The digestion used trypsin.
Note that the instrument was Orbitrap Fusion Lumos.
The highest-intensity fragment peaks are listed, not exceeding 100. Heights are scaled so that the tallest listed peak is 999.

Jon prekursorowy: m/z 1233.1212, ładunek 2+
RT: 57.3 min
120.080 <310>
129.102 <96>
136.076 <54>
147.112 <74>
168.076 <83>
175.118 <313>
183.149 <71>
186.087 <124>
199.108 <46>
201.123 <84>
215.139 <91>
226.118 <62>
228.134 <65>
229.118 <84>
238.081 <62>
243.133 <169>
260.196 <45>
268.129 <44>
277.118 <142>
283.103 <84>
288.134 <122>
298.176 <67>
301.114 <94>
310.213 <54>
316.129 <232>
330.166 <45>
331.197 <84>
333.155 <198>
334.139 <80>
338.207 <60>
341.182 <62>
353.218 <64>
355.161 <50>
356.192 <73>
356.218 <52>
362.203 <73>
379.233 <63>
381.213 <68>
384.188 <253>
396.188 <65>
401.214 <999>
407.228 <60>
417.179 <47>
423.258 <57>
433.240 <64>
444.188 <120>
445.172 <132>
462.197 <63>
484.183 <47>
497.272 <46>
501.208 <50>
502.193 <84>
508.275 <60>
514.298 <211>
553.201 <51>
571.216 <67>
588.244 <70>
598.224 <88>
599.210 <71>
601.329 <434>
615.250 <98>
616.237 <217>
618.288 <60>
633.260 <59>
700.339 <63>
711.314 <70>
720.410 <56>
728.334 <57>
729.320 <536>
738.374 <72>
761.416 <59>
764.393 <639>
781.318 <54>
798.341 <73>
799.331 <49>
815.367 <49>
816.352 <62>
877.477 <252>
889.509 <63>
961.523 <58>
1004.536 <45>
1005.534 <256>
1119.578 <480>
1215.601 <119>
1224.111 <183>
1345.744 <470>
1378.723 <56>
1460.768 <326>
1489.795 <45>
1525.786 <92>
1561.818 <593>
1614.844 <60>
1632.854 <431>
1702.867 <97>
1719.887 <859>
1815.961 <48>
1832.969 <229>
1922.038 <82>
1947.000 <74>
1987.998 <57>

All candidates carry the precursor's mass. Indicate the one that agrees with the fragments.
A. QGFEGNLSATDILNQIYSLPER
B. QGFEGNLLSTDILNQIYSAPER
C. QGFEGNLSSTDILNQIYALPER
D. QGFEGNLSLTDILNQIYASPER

Answer A: QGFEGNLSATDILNQIYSLPER. b and y ions matched: 19 for A, 9 for B, 11 for C and 10 for D.

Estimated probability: 0.99
Annotation:
120.080: immonium F
136.076: immonium Y
168.076: b2-H2O
175.118: y1
186.087: b2
201.123: internal LS
228.134: internal NL
229.118: internal DI
277.118: internal FE
283.103: internal EGN-H2O
298.176: internal SLP
301.114: internal EGN
316.129: b3-NH3
330.166: internal TDI
333.155: b3
334.139: internal GFE
356.192: internal LNQ
384.188: y3-NH3
401.214: y3
444.188: b4-H2O
445.172: b4-NH3
462.197: b4
497.272: y4-NH3
501.208: b5-H2O
502.193: b5-NH3
514.298: y4
601.329: y5
615.250: b6-H2O
616.237: b6-NH3
633.260: b6
728.334: b7-H2O
729.320: b7-NH3
764.393: y6
815.367: b8-H2O
816.352: b8-NH3
877.477: y7
1005.534: y8
1119.578: y9
1224.111: precursor-H2O++
1345.744: y11
1460.768: y12
1561.818: y13
1614.844: y14-H2O
1632.854: y14
1702.867: y15-NH3
1719.887: y15
1832.969: y16
1947.000: y17
Further peaks fit a co-eluting peptide: ELISTPISVFFNIDKTNIASQK, 2+, precursor 1233.17. Ions: y1 147.112, b2 243.133, b3 356.218, y3 362.203, y4 433.240, y7 761.416, y8 889.509, y9 1004.536, y12 1378.723, y17 1922.038